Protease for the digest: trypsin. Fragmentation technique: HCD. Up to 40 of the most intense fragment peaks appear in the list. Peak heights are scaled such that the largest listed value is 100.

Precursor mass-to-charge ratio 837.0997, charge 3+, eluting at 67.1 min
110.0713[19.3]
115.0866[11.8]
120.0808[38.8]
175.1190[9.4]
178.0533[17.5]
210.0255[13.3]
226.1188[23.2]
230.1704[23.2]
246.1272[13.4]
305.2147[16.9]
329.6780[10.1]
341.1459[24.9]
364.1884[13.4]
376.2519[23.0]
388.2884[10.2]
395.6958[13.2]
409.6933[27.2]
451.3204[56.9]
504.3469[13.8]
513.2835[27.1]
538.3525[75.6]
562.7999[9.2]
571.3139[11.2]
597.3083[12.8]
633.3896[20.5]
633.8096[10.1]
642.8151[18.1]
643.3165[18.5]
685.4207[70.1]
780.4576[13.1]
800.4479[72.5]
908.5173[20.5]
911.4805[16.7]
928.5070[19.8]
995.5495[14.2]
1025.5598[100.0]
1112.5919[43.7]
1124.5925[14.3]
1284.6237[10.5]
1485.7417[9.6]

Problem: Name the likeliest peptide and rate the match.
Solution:
  AK(tmtpro)EFGASEC(cam)ISPQDFSK(tmtpro): secure

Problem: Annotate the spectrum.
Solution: y1 = 451.3204 | y2 = 538.3525 | y3 = 685.4207 | y4 = 800.4479 | y5 = 928.5070 | y6 = 1025.5598 | y6^2 = 513.2835 | y7 = 1112.5919 | b2 = 504.3469 | b3 = 633.3896 | b4 = 780.4576 | b6 = 908.5173 | b7 = 995.5495 | b8 = 1124.5925 | b8^2 = 562.7999 | b9 = 1284.6237 | b9^2 = 642.8151 | y5-NH3 = 911.4805 | b9-H2O^2 = 633.8096 | internal PQ = 226.1188 | internal PQD = 341.1459 | F immonium = 120.0808 | cleaved tag = 305.2147 | b9^2 13C = 643.3165

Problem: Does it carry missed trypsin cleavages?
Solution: 1 skipped, after K2.

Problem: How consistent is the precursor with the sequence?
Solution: Theoretical m/z 837.1011; mass error -1.7 ppm.

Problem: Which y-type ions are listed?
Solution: y1, y2, y3, y4, y5, y6 and y7.